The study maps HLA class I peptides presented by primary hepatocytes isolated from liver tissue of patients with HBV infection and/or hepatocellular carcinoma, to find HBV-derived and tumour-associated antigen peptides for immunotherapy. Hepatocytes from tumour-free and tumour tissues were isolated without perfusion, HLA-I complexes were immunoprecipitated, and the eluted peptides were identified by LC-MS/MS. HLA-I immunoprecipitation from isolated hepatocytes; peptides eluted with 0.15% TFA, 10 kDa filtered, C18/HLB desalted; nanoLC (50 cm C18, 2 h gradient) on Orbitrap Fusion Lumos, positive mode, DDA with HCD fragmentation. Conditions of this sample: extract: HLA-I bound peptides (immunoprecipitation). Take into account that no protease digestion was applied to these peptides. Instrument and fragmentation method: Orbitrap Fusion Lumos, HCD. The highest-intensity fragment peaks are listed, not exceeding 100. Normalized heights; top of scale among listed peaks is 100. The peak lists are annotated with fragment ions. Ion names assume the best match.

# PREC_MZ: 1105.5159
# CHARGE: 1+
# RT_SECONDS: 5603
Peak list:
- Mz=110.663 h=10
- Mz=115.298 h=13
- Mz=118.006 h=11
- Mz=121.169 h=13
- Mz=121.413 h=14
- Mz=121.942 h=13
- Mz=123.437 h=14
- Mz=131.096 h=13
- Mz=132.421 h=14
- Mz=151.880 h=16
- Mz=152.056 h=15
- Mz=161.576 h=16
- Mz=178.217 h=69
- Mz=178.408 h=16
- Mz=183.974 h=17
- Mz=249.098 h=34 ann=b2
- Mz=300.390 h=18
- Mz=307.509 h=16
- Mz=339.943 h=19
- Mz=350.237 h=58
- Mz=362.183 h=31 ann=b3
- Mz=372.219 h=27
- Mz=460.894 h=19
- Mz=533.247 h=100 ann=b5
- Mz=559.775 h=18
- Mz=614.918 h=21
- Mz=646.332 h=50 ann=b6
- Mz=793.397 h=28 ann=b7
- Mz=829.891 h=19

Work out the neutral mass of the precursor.
Take the m/z, subtract 1.00728, multiply what remains by 1, and you get 1104.509 Da.

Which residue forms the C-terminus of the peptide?
Phenylalanine, F.

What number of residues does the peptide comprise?
Residues: 9.

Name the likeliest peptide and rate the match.
[Gln->pyro-Glu]-QHIGNIFM[Oxidation]F
How sure: 99%